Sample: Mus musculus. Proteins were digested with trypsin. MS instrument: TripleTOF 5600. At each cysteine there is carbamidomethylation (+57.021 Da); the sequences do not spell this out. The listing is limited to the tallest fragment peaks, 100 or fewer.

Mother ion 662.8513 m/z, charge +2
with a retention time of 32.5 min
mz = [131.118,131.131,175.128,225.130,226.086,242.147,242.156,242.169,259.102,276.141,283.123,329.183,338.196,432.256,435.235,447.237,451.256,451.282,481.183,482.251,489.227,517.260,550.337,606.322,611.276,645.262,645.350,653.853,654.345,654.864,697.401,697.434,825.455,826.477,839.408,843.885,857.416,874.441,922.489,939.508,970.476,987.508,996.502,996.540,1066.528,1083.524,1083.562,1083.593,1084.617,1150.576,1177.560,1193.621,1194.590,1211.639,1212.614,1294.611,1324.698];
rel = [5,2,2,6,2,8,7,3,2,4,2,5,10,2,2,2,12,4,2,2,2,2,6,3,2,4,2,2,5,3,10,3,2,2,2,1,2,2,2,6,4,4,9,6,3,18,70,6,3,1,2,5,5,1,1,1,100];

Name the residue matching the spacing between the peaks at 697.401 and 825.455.
The residue mass of glutamine (Q) is 128.059, which matches the gap of 128.054.

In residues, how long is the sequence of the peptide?
Residue count: 11.

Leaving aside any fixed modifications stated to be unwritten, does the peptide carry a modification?
No.

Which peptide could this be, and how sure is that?
LQSGNQFVLYR
Match confidence: 99%
Alternatives: none close

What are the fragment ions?
242.147 is b2; 259.102 is internal-SGN; 329.183 is b3; 550.337 is y4; 606.322 is y10^2; 611.276 is b6-NH3; 653.853 is parent-H2O^2; 654.345 is parent-NH3^2; 697.401 is y5; 825.455 is y6; 857.416 is b8-NH3; 874.441 is b8; 922.489 is y7-NH3; 939.508 is y7; 987.508 is b9; 996.540 is y8; 1066.528 is y9-NH3; 1083.562 is y9; 1150.576 is b10; 1193.621 is y10-H2O; 1194.590 is y10-NH3; 1211.639 is y10; 1324.698 is parent

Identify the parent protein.
HMW kininogen-II (Kng2, Q6S9I3), residues 48 to 58.

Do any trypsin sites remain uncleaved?
Missed sites: 0.